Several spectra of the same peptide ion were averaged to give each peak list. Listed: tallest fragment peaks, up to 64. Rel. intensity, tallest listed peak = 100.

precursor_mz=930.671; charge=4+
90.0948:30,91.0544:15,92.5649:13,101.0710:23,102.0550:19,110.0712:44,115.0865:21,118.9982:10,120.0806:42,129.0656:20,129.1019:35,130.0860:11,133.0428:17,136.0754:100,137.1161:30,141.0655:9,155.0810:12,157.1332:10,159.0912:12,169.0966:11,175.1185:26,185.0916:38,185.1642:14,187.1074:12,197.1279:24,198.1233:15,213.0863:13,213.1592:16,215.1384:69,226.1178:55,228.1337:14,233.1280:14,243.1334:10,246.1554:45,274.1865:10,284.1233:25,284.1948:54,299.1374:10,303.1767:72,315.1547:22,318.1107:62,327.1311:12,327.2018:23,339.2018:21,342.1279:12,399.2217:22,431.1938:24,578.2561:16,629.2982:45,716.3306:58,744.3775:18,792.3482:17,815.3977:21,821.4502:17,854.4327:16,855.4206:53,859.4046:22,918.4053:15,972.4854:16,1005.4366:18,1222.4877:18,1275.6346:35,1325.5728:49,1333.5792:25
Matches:
* ATEQC(cam)VAETGDVYDALADKYLAIGC(cam)SCVSPNDQR, probability 60%
Fragment ions:
136.0754  imm. Y
303.1767  y2
716.3306  y6
629.2982  y5
175.1185  y1
284.1233  b3-H2O
101.0710  imm. Q
315.1547  y5^2
815.3977  y7
102.0550  imm. E
1222.4877  y11
1005.4366  y9
133.0428  imm. C(cam)
918.4053  y8
155.0810  b2-H2O
327.1311  int. PND
299.1374  int. SPN

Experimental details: Sample from Escherichia coli. Fragmentation method: HCD.